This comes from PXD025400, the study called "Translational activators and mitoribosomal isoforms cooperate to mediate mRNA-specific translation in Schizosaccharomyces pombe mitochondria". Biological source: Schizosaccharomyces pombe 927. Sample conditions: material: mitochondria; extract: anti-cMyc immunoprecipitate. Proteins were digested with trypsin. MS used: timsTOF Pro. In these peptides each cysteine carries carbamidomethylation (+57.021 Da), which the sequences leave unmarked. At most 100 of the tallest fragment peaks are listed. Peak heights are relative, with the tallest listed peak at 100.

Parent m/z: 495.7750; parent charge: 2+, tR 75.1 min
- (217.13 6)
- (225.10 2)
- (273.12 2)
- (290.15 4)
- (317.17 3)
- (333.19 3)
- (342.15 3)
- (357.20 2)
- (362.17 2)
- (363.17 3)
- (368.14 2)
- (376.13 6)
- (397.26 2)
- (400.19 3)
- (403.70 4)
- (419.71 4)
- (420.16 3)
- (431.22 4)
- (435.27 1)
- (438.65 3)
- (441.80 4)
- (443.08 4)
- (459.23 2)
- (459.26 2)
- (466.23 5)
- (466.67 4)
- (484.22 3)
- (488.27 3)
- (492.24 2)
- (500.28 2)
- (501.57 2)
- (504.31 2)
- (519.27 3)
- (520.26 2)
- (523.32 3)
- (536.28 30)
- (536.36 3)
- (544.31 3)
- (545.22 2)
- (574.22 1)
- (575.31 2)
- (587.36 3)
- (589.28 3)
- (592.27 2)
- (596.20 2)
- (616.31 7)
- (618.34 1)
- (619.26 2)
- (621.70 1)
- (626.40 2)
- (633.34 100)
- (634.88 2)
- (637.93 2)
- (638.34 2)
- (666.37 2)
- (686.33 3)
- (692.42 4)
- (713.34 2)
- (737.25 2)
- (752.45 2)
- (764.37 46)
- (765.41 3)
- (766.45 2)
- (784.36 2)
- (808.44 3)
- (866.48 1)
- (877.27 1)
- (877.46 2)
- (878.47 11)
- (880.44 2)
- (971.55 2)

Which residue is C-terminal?
The residue is arginine (R).

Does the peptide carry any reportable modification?
No modifications to list.

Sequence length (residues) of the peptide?
The peptide has 8 residues.

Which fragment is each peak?
290.15 (y2); 536.28 (y4); 633.34 (y5); 317.17 (y5^2+); 764.37 (y6); 877.46 (y7); 273.12 (y2-NH3); 616.31 (y5-NH3); 362.17 (internal FVD); 459.23 (internal PFVD)

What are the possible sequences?
ILMPFVDR, 0.99

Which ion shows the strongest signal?
The m/z 633.34 peak is y5, meaning the last 5 residues (PFVDR), charge 1+.

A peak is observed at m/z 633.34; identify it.
The ion at m/z 633.34 is y5, corresponding to the last 5 residues (PFVDR), charge 1+.

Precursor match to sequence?
Calculated m/z 495.7757 implies an error of -1.4 ppm.